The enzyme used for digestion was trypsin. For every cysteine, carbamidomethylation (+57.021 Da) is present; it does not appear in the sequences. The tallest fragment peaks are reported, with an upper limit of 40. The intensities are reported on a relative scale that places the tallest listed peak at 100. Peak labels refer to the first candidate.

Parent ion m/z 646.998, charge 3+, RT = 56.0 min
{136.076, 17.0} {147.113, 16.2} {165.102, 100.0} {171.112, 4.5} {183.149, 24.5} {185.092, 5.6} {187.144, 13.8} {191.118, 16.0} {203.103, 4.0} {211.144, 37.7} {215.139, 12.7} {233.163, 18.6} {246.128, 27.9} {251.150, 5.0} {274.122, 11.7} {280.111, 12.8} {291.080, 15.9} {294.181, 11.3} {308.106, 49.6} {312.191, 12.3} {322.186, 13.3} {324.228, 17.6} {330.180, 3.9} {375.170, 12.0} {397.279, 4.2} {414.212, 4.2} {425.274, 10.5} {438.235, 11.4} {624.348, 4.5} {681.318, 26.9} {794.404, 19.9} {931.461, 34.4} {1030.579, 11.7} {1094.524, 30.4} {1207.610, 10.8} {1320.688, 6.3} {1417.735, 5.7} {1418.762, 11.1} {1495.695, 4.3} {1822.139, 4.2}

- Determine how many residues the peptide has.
  16 amino acid residues.

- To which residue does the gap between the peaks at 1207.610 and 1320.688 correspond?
  The observed gap, 113.078, agrees with the residue mass of leucine or isoleucine (L/I), 113.084.

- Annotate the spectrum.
  147.113 [y1 +K], 294.181 [y2 +F], 438.235 [y4 +SG], 681.318 [y6 +NE], 794.404 [y7 +I], 931.461 [y8 +H], 1094.524 [y9 +Y], 1207.610 [y10 +L], 1320.688 [y11 +L], 1417.735 [y12 +P], 308.106 [b2 +FC], 280.111 [a2], 312.191 [int. ITP], 324.228 [int. PLL], 375.170 [int. CIT], 414.212 [int. LYH], 425.274 [int. ITPL], 624.348 [int. PLLYH], 136.076 [imm. Y]

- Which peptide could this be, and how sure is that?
  FCITPLLYHINESGFK
Conf.: secure, 99%
Not ruled out: none in contention